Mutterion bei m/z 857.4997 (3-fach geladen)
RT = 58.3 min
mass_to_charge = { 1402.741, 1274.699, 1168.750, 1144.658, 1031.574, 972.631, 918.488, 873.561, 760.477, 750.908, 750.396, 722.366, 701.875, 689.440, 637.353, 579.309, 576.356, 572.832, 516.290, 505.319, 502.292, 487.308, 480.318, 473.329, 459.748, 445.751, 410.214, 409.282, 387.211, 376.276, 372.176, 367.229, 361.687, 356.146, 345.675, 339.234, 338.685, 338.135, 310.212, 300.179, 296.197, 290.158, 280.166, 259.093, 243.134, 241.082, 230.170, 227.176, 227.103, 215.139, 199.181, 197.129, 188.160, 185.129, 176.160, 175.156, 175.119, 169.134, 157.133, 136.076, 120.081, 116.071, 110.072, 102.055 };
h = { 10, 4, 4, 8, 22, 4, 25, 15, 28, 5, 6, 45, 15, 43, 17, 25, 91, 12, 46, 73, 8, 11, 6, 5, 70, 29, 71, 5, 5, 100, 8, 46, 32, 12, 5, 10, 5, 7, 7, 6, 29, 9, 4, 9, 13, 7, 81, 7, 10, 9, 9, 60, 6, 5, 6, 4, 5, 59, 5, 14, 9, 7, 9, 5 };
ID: [+229.1629]-HPDE[+14.0157]PVLLEEPVVLALAEK[+229.1629]
ID confidence: 90%
Modified residues: a TMT 6/10/11-plex tag on the N-terminus, methylation on E4 and a TMT 6/10/11-plex tag on K19; Chemical formula: C113[13C]8H198N24[15N]2O34; Precursor mass error: -0.0 ppm; Intensity explained: 91%; Backbone bonds with an ion: 17 of 18; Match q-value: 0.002; Species: Mus musculus; Order not shown by the fragments: P2-D3
Annotated peaks:
* 376.276 = y1
* 576.356 = y3
* 230.170 = intact tag
* 505.319 = y2
* 410.214 = b5²⁺
* 459.748 = b6²⁺
* 197.129 = int. PV
* 169.134 = int. PV-CO
* 367.229 = b1
* 516.290 = b7²⁺
* 722.366 = b4
* 689.440 = y4
* 361.687 = b4²⁺
* 296.197 = int. PVV
* 760.477 = y5
* 918.488 = b6
* 579.309 = b3
* 1031.574 = b7
* 637.353 = b9²⁺
* 873.561 = y6
* 701.875 = b10²⁺
* 243.134 = int. LE
* 572.832 = b8²⁺
* 356.146 = int. PDE[+14.0157]
* 487.308 = y2-H2O
* 339.234 = a1
* 227.103 = int. EP
* 1402.741 = b10
* 259.093 = int. DE[+14.0157]
* 199.181 = int. LL-CO
* 110.072 = H immonium
* 215.139 = int. LE-CO
* 290.158 = b3²⁺
* 1144.658 = b8
* 372.176 = int. LEE
* 310.212 = int. PVL
* 338.135 = int. PDE[+14.0157]-H2O
* 227.176 = int. LL
* 241.082 = int. DE[+14.0157]-H2O
* 480.318 = int. PVVLA
* 750.396 = b11²⁺
* 185.129 = int. LA
* 409.282 = int. PVVL
* 157.133 = int. LA-CO
* 102.055 = E immonium
* 972.631 = y7
* 1168.750 = y9
* 280.166 = y3-NH3²⁺

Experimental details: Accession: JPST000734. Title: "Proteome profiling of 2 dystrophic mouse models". Derived from Mus musculus. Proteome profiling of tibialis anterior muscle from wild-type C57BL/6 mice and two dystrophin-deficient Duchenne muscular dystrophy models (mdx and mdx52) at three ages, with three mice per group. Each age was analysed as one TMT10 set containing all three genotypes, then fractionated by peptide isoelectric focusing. Sample conditions: strain: C57BL/6 background; material: tibialis anterior muscle; health: mixed: healthy and Duchenne muscular dystrophy models; multiplexed genotypes: wild type, mdx, mdx52 (3 mice each); fraction: IEF fraction 45. Enzyme: trypsin. Acquired on Q Exactive with HCD.